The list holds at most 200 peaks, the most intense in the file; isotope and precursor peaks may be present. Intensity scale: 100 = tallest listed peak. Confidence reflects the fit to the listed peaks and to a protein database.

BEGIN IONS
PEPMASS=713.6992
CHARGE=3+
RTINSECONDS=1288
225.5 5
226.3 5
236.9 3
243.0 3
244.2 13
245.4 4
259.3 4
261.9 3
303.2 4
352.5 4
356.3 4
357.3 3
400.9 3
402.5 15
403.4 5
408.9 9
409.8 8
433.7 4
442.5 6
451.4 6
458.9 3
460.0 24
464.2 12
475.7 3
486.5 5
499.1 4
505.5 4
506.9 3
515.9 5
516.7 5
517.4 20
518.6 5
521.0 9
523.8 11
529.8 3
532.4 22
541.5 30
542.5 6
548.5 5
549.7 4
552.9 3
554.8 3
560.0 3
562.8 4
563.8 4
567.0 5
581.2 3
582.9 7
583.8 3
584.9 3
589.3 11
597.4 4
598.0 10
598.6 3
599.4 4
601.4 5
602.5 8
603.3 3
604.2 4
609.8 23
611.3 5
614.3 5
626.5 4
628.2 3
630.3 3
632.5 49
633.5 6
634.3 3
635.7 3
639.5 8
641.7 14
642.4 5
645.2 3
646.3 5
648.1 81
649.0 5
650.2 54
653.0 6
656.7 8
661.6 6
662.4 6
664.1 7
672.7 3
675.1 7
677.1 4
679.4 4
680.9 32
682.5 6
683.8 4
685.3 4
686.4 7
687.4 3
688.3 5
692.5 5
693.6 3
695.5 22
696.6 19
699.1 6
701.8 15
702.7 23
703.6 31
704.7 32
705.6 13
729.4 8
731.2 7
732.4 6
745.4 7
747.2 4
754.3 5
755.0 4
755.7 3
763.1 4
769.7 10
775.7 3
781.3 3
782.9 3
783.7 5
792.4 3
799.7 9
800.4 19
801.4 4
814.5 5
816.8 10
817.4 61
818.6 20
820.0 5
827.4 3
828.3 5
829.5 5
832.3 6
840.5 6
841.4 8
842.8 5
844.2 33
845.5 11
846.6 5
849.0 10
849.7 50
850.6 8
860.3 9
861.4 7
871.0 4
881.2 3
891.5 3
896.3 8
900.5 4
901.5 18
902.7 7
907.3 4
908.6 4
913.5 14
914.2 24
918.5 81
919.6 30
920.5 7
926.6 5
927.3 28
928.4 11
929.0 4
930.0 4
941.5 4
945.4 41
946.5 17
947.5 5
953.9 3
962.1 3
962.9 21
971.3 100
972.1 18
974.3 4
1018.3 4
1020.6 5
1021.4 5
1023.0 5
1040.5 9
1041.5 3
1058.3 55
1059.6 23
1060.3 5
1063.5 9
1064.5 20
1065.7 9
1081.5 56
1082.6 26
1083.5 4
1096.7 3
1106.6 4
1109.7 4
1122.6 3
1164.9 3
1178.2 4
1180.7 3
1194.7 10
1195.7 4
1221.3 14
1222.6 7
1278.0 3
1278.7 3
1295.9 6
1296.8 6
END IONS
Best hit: VVDKC[Carbamidomethyl]EITIYTNADDVKR, 0.99
Modified residues: carbamidomethylation on C5
Elemental formula: C91H151N25O32S
Calculated mass: 2138.0678 Da
Error: +3.7 ppm
Explained intensity: 50%
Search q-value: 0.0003
Observed mass: 2138.076 Da
Fragment annotation: 303.2 [y2], 402.5 [y3], 517.4 [y4], 632.5 [y5], 703.6 [y6], 817.4 [y7], 918.5 [y8], 460.0 [y8²⁺], 1081.5 [y9], 541.5 [y9²⁺], 1194.7 [y10], 598.0 [y10²⁺], 704.7 [y12²⁺], 769.7 [y13²⁺], 849.7 [y14²⁺], 913.5 [y15²⁺], 971.3 [y16²⁺], 680.9 [y17³⁺], 844.2 [b7], 945.4 [b8], 1058.3 [b9], 800.4 [y7-NH3], 901.5 [y8-NH3], 532.4 [y9-H2O²⁺], 639.5 [y11-H2O²⁺], 521.0 [b9-H2O²⁺], 602.5 [b10-H2O²⁺ or b5], 648.1 [y11²⁺ or y16³⁺], 403.4 [y3 M+1], 518.6 [y4 M+1], 633.5 [y5 M+1], 801.4 [y7-NH3 M+1], 818.6 [y7 M+1], 902.7 [y8-NH3 M+1], 919.6 [y8 M+1], 946.5 [b8 M+1], 1082.6 [y9 M+1], 1195.7 [y10 M+1]

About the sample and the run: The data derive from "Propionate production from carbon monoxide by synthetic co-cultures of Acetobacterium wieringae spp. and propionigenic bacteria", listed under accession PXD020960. Organisms in this study: Acetobacterium wieringae and Anaerotignum neopropionicum DSM 3847. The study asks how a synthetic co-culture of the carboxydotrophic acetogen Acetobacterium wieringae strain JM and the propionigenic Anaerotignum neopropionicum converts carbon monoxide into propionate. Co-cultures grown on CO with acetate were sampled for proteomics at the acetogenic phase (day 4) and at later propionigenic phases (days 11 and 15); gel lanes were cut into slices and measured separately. The proteins underwent trypsin digestion. Spectra from LTQ Orbitrap, fragmentation method CID. Expect fragment mass errors of up to 0.5 m/z.